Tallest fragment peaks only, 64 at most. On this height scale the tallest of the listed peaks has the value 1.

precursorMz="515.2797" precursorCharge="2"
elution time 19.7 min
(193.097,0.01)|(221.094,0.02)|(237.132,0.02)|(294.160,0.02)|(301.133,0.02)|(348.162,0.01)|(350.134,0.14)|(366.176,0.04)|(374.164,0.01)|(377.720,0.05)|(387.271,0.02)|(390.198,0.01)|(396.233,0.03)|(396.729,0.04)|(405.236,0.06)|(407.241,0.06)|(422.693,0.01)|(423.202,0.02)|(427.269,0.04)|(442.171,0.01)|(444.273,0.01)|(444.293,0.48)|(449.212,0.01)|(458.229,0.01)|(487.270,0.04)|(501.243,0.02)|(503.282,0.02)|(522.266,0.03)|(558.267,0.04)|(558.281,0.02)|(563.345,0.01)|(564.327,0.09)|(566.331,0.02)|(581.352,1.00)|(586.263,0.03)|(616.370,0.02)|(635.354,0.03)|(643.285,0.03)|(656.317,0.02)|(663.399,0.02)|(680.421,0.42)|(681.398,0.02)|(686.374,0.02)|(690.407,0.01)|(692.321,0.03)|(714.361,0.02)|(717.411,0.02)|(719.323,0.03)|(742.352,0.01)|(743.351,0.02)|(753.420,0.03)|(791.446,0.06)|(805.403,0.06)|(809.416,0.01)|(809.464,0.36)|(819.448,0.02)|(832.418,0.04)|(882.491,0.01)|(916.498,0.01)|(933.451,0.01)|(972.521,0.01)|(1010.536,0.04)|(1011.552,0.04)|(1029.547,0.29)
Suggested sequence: GYEVHGVIR
Estimated confidence: very high, 99%
Theoretical neutral mass: 1028.5403 Da | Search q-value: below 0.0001 | Order taken from the database: I8-R9
Fragment matches:
- y(3), 387.271
- y(4), 444.293
- y(5), 581.352
- y(6), 680.421
- y(7), 809.464
- y(7)++, 405.236
- y(8), 972.521
- b(2), 221.094
- b(3), 350.134
- b(5), 586.263
- b(6), 643.285
- b(7), 742.352
- y(4)-NH3, 427.269
- y(5)-NH3, 564.327
- y(6)-NH3, 663.399
- y(7)-H2O, 791.446
- y(7)-H2O++, 396.233
- a(2), 193.097
- a(5), 558.267
- a(7), 714.361
- precursor, 1029.547
- int(EVH), 366.176
- int(HGVI), 407.241
- int(EVHG), 423.202

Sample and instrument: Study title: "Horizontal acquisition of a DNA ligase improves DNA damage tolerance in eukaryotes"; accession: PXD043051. Taxon: Adineta vaga. Sample conditions: material: whole animal soluble protein extract. The digesting enzyme was trypsin. Tandem mass spectra were obtained on timsTOF Pro.